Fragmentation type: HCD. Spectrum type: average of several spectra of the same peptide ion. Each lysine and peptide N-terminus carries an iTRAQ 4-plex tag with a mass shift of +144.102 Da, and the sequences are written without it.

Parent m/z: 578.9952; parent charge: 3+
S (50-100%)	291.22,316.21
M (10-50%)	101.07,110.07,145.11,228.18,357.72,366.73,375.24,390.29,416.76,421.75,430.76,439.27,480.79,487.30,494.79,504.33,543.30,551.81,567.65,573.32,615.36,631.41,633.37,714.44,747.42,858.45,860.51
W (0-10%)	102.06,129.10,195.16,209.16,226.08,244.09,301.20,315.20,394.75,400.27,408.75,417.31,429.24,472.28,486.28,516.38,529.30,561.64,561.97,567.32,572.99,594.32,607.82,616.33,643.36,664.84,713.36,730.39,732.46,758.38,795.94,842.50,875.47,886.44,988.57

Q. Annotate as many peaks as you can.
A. {"y1": 291.22, "y2": 390.29, "y3": 504.33, "y4": 633.37, "y5": 747.42, "y6": 875.47, "b1": 417.31, "b1++": 209.16, "b2": 516.38, "b3": 631.41, "b3++": 316.21, "b4": 732.46, "b4++": 366.73, "b5": 860.51, "b5++": 430.76, "b6": 988.57, "b6++": 494.79, "b7++": 551.81, "b8++": 616.33, "y3-NH3": 487.30, "y4-H2O": 615.36, "y5-NH3": 730.39, "y6-NH3": 858.45, "y6-H2O++": 429.24, "b4-H2O": 714.44, "b4-H2O++": 357.72, "b5-H2O": 842.50, "b5-H2O++": 421.75, "b6-NH3++": 486.28, "b7-NH3++": 543.30, "b8-NH3++": 607.82, "b9-NH3++": 664.84, "precursor-H2O+++": 572.99, "precursor-NH3+++": 573.32, "NE-H2O internal": 226.08, "NE internal": 244.09, "imm. Q": 101.07, "imm. E": 102.06, "tag ion": 145.11}

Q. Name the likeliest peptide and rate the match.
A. KVDTQQNENVK - very high

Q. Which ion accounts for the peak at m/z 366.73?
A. m/z 366.73 is labelled b4++, which refers to the first 4 residues (KVDT), charge 2+.